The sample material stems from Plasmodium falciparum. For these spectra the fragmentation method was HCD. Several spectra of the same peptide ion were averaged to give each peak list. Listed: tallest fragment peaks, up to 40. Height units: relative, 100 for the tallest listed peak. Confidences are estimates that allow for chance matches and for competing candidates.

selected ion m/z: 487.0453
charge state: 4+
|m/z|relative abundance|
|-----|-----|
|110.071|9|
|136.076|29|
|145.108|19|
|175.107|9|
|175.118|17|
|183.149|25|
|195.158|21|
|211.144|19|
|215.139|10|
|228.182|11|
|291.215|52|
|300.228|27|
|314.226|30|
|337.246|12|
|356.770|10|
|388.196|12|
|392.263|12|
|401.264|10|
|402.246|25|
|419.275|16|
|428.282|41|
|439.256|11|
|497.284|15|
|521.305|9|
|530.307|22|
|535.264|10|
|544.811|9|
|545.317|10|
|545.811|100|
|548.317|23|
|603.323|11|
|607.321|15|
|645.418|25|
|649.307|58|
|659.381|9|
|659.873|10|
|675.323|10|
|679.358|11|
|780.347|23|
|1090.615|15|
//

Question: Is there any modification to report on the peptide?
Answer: Yes, this peptide carries an iTRAQ 4-plex tag on the N-terminus, an iTRAQ 4-plex tag on K1 and an iTRAQ 4-plex tag on K12.

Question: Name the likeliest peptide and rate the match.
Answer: [iTRAQ4plex]-K[iTRAQ4plex]PLIDPSNFPTK[iTRAQ4plex]R
Confidence in the match: near certain, 99%
Alternative assignments: none

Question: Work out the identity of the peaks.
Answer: 175.118 is y1; 645.418 is y4; 497.284 is y7^2; 1090.615 is y8; 545.811 is y8^2; 603.323 is y9^2; 314.226 is b3^2; 428.282 is b5^2; 419.275 is b5-18^2; 439.256 is PLID internal; 145.108 is tag ion